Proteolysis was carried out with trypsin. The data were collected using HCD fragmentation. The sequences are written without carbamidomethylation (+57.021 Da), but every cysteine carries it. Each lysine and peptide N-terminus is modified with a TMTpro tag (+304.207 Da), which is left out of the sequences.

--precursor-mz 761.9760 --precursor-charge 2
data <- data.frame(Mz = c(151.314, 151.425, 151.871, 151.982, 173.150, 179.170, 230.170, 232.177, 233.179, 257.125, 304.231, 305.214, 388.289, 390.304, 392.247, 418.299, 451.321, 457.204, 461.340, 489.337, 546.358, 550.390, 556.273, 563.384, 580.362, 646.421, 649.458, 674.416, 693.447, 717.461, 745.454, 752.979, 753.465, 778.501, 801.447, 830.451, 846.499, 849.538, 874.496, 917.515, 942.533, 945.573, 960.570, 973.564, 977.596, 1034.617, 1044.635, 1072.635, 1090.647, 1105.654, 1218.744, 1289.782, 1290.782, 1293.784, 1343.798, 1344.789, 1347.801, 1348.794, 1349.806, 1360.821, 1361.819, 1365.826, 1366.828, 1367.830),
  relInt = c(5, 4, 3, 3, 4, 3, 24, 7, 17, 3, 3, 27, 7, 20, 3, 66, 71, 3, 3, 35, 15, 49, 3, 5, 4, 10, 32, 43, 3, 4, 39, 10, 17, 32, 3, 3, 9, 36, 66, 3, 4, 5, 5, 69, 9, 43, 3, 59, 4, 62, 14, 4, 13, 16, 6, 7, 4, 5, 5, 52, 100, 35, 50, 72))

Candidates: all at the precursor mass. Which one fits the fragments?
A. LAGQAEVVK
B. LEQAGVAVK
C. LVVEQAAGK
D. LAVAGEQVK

Result: A, LAGQAEVVK. The b and y ions that match come to 16 for A, 6 for B, 4 for C and 8 for D.

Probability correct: 0.99
Assignments: y(1)+ 451.321, y(2)+ 550.390, y(3)+ 649.458, y(4)+ 778.501, y(5)+ 849.538, y(6)+ 977.596, y(7)+ 1034.617, y(8)+ 1105.654, b(1)+ 418.299, b(2)+ 489.337, b(3)+ 546.358, b(4)+ 674.416, b(5)+ 745.454, b(6)+ 874.496, b(7)+ 973.564, b(8)+ 1072.635, y(6)-NH3+ 960.570, a(1)+ 390.304, a(2)+ 461.340, a(4)+ 646.421, a(5)+ 717.461, a(6)+ 846.499, a(7)+ 945.573, a(8)+ 1044.635, parent-H2O++ 752.979, parent-NH3++ 753.465, AGQ internal 257.125, intact tag 305.214